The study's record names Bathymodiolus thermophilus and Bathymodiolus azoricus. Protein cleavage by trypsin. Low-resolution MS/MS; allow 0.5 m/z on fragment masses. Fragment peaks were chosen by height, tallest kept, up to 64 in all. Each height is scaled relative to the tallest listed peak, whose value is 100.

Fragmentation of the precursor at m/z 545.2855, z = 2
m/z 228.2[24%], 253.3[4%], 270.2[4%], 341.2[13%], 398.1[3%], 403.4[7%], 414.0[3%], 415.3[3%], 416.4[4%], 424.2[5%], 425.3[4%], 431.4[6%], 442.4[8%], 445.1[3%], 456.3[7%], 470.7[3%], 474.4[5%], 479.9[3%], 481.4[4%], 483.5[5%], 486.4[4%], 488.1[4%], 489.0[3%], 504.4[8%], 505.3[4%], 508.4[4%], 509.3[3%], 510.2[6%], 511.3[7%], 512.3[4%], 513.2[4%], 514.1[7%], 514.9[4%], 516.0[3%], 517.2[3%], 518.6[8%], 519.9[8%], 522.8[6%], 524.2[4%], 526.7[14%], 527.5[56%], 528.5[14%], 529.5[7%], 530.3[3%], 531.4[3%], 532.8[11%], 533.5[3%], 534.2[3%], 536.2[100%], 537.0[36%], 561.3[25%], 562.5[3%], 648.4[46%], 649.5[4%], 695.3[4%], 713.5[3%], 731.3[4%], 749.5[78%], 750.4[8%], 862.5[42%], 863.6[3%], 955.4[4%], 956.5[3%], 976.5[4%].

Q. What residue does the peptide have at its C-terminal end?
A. Arginine, written R.

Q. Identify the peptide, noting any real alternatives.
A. INITSGTNNR
Reliability: very strong

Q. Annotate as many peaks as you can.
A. 228.2 (b2), 341.2 (b3), 403.4 (y3), 442.4 (b4), 486.4 (y4-H2O), 504.4 (y4), 511.3 (b5-H2O), 536.2 (precursor-H2O++), 561.3 (y5), 562.5 (y5 iso1), 648.4 (y6), 649.5 (y6 iso1), 731.3 (y7-H2O), 749.5 (y7), 750.4 (y7 iso1), 862.5 (y8), 863.6 (y8 iso1), 976.5 (y9)